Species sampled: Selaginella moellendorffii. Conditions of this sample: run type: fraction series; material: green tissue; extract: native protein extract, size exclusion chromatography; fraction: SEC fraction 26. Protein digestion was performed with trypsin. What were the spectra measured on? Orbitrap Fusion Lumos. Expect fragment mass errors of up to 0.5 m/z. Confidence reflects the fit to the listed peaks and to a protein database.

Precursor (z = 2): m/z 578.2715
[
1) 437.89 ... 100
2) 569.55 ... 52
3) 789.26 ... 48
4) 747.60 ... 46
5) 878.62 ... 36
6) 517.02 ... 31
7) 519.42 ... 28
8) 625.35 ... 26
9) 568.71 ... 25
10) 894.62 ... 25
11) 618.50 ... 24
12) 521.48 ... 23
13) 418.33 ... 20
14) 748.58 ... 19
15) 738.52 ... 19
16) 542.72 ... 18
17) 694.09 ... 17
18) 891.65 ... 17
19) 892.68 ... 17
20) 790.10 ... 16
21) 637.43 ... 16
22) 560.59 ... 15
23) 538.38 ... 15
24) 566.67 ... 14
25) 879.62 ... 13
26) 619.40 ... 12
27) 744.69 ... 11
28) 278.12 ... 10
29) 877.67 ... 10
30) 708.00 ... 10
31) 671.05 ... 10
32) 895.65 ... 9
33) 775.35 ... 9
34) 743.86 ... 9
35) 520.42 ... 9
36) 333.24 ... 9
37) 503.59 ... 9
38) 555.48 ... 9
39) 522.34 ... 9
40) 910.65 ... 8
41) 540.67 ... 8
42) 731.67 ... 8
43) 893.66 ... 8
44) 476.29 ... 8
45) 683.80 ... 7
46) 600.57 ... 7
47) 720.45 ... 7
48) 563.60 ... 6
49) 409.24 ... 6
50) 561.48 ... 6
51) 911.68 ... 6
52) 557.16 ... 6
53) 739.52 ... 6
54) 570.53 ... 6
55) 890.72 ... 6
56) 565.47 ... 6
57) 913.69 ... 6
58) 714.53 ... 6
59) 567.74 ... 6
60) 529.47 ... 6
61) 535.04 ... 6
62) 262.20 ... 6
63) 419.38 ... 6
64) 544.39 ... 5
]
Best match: GGYMEVTGVDK - confident, 99%
Elemental formula: C49H78N12O18S
Theoretical neutral mass: 1154.5278 Da
Intensity explained: 40%
Backbone bonds with an ion: 7 of 10
Observed mass: 1154.528 Da
Peaks accounted for: 262.20 (y2), 409.24 (b4), 418.33 (y4), 419.38 (y4 isotope), 519.42 (y5), 520.42 (y5 isotope), 521.48 (y9 2+), 538.38 (b5), 569.55 (prec-H2O 2+), 600.57 (y6-H2O), 618.50 (y6), 637.43 (b6), 720.45 (b7-H2O), 738.52 (b7), 739.52 (b7 isotope), 747.60 (y7), 748.58 (y7 isotope), 878.62 (y8), 879.62 (y8 isotope), 894.62 (b9), 895.65 (b9 isotope)